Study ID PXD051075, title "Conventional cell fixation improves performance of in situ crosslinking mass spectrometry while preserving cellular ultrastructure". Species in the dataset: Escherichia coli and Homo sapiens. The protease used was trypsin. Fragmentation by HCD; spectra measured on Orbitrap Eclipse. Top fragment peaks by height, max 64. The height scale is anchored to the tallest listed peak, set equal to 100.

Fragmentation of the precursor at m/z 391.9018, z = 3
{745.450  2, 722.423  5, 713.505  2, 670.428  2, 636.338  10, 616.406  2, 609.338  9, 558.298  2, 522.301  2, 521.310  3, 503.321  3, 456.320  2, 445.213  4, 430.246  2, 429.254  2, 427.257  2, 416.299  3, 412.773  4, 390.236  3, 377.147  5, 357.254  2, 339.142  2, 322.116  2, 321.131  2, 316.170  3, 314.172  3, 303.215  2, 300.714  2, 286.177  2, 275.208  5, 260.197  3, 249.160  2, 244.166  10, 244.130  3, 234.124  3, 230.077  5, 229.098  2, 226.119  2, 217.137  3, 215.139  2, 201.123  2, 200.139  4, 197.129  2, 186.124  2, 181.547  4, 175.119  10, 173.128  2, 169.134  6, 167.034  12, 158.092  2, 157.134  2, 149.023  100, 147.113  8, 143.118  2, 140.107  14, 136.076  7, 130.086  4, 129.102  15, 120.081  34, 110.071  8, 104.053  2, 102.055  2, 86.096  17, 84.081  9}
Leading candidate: LMK[Propionyl]EILDKK, speculative
Precursor neutral mass: 1172.684 Da
Peak annotations: 147.113 -> y1; 275.208 -> y2; 390.236 -> y3; 503.321 -> y4; 616.406 -> y5; 745.450 -> y6; 429.254 -> b3; 558.298 -> b4; 129.102 -> y1-H2O; 130.086 -> y1-NH3; 522.301 -> y8-NH3^2; 217.137 -> a2; 84.081 -> immonium K-NH3; 86.096 -> immonium L/I; 102.055 -> immonium E; 104.053 -> immonium M